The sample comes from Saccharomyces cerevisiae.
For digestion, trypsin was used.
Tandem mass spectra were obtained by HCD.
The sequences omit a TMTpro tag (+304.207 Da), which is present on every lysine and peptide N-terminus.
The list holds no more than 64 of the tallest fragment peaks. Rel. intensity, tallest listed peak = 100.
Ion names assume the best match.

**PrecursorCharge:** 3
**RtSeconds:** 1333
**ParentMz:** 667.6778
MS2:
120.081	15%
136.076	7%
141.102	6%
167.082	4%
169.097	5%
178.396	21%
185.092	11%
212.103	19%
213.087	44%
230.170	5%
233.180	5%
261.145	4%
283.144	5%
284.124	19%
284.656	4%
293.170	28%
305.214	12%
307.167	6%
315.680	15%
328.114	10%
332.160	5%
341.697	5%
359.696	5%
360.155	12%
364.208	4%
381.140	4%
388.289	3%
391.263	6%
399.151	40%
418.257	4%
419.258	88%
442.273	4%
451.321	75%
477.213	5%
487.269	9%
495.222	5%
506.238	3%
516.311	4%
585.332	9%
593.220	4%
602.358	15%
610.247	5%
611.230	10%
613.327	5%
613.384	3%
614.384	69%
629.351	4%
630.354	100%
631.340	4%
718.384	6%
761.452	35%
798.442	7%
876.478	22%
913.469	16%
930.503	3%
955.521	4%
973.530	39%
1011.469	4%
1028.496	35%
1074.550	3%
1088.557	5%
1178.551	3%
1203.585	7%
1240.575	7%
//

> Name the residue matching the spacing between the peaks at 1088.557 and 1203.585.
Delta = 115.028; match: aspartate (D) (residue mass 115.027).

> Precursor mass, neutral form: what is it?
A neutral mass of 2000.012 Da follows from (m/z − 1.00728) × 3.

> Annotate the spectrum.
120.081 Imm-F; 136.076 Imm-Y; 141.102 internal PA-CO; 169.097 internal PA; 185.092 internal DP-CO; 212.103 internal PN; 213.087 internal DP; 284.124 internal PAD; 305.214 whole tag; 328.114 internal DDP; 360.155 internal PDF; 391.263 a1; 399.151 internal PADD; 419.258 b1; 451.321 y1; 487.269 y5^2; 495.222 internal PNPAD; 516.311 b2; 602.358 a3; 610.247 internal PNPADD; 611.230 internal PADDPD; 613.327 b3-NH3; 614.384 y2; 630.354 b3; 761.452 y3; 798.442 b5; 876.478 y4; 913.469 b6; 955.521 y5-H2O; 973.530 y5; 1011.469 b7-NH3; 1028.496 b7; 1088.557 y6; 1203.585 y7; 1240.575 b9

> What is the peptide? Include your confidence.
NPNPADDPDFYK
Confidence in the match: almost certain, 99%

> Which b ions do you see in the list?
b1, b2, b3, b5, b6, b7 and b9.